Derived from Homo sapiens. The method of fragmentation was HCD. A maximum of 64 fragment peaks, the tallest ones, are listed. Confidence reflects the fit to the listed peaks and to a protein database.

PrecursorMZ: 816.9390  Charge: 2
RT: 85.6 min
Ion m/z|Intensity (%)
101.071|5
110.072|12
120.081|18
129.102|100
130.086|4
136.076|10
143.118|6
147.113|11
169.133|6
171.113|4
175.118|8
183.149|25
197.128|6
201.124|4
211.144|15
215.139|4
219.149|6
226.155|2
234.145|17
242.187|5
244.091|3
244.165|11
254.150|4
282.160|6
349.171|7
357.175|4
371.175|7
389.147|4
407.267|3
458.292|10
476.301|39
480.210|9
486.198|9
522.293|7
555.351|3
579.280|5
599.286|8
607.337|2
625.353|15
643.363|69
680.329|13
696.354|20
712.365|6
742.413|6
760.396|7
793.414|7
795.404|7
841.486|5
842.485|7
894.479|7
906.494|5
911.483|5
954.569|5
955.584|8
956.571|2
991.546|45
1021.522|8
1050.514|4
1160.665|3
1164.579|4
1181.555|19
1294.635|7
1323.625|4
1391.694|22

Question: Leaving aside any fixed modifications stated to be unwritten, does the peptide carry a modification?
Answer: Yes, as follows: carbamidomethylation on C5.

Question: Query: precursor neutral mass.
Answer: Subtract 1.00728 from the m/z and multiply the result by 2: 1631.863 Da.

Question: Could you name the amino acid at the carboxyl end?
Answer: Lysine, symbol K.

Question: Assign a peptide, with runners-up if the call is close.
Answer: IKPLC(+57.02)DLLTVMDSK (confident)

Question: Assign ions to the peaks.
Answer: 147.113 is y1, 234.145 is y2, 349.171 is y3, 480.210 is y4, 579.280 is y5, 680.329 is y6, 793.414 is y7, 906.494 is y8, 1021.522 is y9, 1181.555 is y10, 1294.635 is y11, 1391.694 is y12, 696.354 is y12^2, 760.396 is y13^2, 242.187 is b2, 129.102 is y1-H2O, 130.086 is y1-NH3, 371.175 is int(PLC(+57.02)), 389.147 is int(LC(+57.02)D), 486.198 is int(PLC(+57.02)D), 599.286 is int(PLC(+57.02)DL), 712.365 is int(PLC(+57.02)DLL)

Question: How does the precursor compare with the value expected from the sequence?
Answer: The mass error is +0.5 ppm, as the calculated m/z is 816.9386.